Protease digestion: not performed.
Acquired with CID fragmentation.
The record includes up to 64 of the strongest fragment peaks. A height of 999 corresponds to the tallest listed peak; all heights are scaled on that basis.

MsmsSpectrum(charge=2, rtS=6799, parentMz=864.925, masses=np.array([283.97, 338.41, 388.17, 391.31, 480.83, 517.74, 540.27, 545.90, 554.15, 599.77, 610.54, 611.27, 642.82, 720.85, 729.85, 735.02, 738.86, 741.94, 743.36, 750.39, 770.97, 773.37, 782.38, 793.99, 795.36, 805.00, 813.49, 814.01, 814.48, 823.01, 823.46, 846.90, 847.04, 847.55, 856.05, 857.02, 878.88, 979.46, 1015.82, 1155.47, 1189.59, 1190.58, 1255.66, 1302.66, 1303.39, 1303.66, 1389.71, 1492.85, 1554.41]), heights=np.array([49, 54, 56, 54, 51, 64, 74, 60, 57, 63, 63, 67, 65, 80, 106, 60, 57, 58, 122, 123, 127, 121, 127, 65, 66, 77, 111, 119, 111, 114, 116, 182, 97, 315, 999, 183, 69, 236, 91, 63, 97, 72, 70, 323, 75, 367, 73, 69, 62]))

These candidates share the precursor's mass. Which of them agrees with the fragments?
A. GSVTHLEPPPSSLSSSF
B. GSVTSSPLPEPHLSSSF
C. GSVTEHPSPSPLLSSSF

Selected: C, GSVTEHPSPSPLLSSSF. The b and y ion matches total 7 for A, 7 for B and 12 for C.

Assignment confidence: 99%
Fragment ions: {"540.27": "y5", "611.27": "b6", "642.82": "b13-H2O++", "729.85": "b15-H2O++", "738.86": "b15++", "743.36": "y14++", "750.39": "y7", "773.37": "b16-H2O++", "782.38": "b16++", "795.36": "b8", "979.46": "b10", "1189.59": "b12", "1255.66": "y12", "1302.66": "b13", "1303.66": "b13 iso1", "1389.71": "b14"}